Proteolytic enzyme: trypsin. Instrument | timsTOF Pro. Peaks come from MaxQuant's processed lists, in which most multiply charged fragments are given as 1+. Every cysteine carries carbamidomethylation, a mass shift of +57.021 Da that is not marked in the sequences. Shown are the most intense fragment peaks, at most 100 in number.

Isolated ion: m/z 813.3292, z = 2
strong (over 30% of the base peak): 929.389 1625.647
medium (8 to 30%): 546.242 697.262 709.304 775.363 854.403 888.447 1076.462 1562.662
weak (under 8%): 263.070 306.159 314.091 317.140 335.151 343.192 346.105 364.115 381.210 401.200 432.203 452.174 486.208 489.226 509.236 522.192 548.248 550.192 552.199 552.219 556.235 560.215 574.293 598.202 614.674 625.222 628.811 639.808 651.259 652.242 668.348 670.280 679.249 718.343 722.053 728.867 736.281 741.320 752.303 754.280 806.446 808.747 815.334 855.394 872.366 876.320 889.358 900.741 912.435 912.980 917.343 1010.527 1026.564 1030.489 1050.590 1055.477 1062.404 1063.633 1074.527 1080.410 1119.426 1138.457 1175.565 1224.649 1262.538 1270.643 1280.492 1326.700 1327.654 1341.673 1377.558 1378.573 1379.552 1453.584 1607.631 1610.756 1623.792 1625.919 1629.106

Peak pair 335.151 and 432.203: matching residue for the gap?
Difference 97.052, in line with proline (P) (residue mass 97.053).

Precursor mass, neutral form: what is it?
1624.644 Da [(m/z − 1.00728) × 2].

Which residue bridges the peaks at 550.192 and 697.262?
The gap is 147.070, which matches phenylalanine (F), residue mass 147.068.

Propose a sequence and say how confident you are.
TM(+15.99)DWFGYYGGPCR (secure, 99%)

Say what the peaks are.
335.151 is y2, 432.203 is y3, 489.226 is y4, 546.242 is y5, 709.304 is y6, 872.366 is y7, 929.389 is y8, 1076.462 is y9, 1262.538 is y10, 1377.558 is y11, 364.115 is b3, 550.192 is b4, 697.262 is b5, 754.280 is b6, 917.343 is b7, 1080.410 is b8, 317.140 is y2-H2O, 346.105 is b3-H2O, 679.249 is b5-H2O, 736.281 is b6-H2O, 1062.404 is b8-H2O, 1119.426 is b9-H2O, 1625.647 is precursor, 1378.573 is y11 isotope

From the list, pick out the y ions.
y2, y3, y4, y5, y6, y7, y8, y9, y10 and y11.